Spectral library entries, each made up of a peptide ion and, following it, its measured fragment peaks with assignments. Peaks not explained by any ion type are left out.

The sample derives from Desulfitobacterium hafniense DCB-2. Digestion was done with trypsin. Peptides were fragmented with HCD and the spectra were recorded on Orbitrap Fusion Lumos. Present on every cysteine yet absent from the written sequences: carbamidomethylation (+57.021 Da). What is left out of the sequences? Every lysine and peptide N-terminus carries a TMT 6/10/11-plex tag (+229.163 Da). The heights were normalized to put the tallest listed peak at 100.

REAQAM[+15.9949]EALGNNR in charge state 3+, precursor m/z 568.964
175.120 48 y1
230.171 33 tag ion
272.137 20 y2-17
293.681 22 b3^2
357.710 41 b4^2
393.229 42 b5^2
460.229 92 y4
498.290 27 b2-17
531.269 25 b7^2
547.630 100 precursor-64^3
573.313 69 y5
586.354 26 b3
644.351 84 y6
697.386 44 b4-17
714.413 19 b4
755.383 19 y7-18
768.424 30 b5-17
773.393 59 y7
856.431 52 y8-64
927.469 22 y9-64
Probability correct: 99%

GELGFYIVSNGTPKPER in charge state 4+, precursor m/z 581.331
120.082 30 Imm-F
136.077 73 Imm-Y
175.120 13 y1
230.172 12 tag ion
384.191 7 y3-17
388.243 7 a2
401.218 9 y3
416.238 21 b2
428.270 16 y5^2
455.322 6 int. PK
501.328 6 a3
507.305 12 y7^2
529.323 15 b3
564.327 16 y8^2
586.345 81 b4
598.838 6 y9-18^2
599.333 6 y9-17^2
607.843 69 y9^2
648.373 7 y10-18^2
648.869 8 y10-17^2
657.378 66 y10^2
705.419 45 a5
713.921 23 y11^2
733.415 100 b5
795.453 6 y12^2
838.506 8 y5-17
855.532 14 y5
868.484 18 a6
896.479 58 b6
1009.564 11 b7
1013.602 4 y7
1214.679 7 y9
Probability correct: 99%

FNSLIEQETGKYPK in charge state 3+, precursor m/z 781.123
230.171 100 tag ion
315.168 5 int. NSL
349.246 13 a1
376.278 17 y1
377.241 17 b1
463.290 5 a2
473.332 71 y2
491.285 17 b2
525.843 5 y5^2
550.323 13 a3
576.367 7 y6^2
578.317 35 b3
636.396 17 y3
663.407 16 a4
673.391 5 b4-18
691.402 42 b4
804.487 25 b5
853.486 8 b11^2
853.987 10 b11^2 iso1
933.531 22 b6
1050.678 8 y5
1061.589 10 b7
1151.727 7 y6
1190.633 10 b8
Probability correct: 99%

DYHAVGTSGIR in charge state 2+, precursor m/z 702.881
110.072 36 Imm-H
175.120 39 y1
230.172 33 tag ion
301.131 21 int. YH
345.200 50 b1
480.268 26 a2
508.265 39 b2
590.329 20 y6
617.328 35 a3
645.324 54 b3
716.359 32 b4
760.437 46 y8
815.431 17 b5
897.495 33 y9
1060.560 100 y10
Probability correct: 99%

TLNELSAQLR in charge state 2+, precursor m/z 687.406
101.071 15 Imm-Q
158.093 35 y1-17
159.077 16 int. SA
175.120 82 y1
230.171 100 tag ion
271.178 25 y2-17
303.225 22 a1
331.220 55 b1
444.305 27 b2
558.348 47 b3
574.335 15 y5
678.399 13 precursor-18^2
800.475 56 b5
816.460 20 y7
869.497 31 b6-18
887.508 55 b6
930.505 57 y8
958.546 44 b7
1043.590 57 y9
1086.605 39 b8
Probability correct: 99%